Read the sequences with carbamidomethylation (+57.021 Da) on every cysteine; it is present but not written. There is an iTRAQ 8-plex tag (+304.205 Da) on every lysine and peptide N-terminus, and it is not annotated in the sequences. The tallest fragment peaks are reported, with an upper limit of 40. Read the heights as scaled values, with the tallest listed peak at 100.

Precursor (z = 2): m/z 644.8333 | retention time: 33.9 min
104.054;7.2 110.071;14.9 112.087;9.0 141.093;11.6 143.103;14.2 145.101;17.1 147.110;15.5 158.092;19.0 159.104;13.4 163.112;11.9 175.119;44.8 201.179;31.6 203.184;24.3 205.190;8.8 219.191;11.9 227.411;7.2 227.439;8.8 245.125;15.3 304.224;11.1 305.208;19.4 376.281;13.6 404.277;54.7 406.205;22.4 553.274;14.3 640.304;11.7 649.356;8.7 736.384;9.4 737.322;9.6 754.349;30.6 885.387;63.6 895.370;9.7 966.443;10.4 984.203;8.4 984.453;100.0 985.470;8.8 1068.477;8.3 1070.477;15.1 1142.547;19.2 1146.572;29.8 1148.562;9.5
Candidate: VMNSFGSSR
How sure: high, 99%
Modified residues: only the fixed ones; Chemical formula: C47[13C]7H89N16[15N]O17S; Explained intensity: 43%; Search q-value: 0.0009; Precursor neutral mass: 1287.652 Da; Order not shown by the fragments: G6-S8
Annotated peaks:
104.054;7.2(imm. M) 110.071;14.9(?) 112.087;9.0(imm. R-NH3) 141.093;11.6(?) 143.103;14.2(?) 145.101;17.1(?) 147.110;15.5(?) 158.092;19.0(y(1)-NH3) 159.104;13.4(?) 163.112;11.9(?) 175.119;44.8(y(1)) 201.179;31.6(?) 203.184;24.3(?) 205.190;8.8(?) 219.191;11.9(?) 227.411;7.2(?) 227.439;8.8(?) 245.125;15.3(y(2)-NH3) 304.224;11.1(?) 305.208;19.4(?) 376.281;13.6(a(1)) 404.277;54.7(b(1)) 406.205;22.4(y(4)) 553.274;14.3(y(5)) 640.304;11.7(y(6)) 649.356;8.7(b(3)) 736.384;9.4(b(4)) 737.322;9.6(y(7)-NH3) 754.349;30.6(y(7)) 885.387;63.6(y(8)) 895.370;9.7(?) 966.443;10.4(?) 984.203;8.4(?) 984.453;100.0(?) 985.470;8.8(?) 1068.477;8.3(?) 1070.477;15.1(?) 1142.547;19.2(?) 1146.572;29.8(?) 1148.562;9.5(?)

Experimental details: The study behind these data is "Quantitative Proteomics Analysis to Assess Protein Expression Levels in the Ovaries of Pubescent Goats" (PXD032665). organism=Capra hircus. The sample: strain: Anhui white goat; material: ovary; itraq mix: prepubertal and pubertal ovaries. Proteins were subjected to digestion with trypsin. What were the spectra measured on? Q Exactive HF.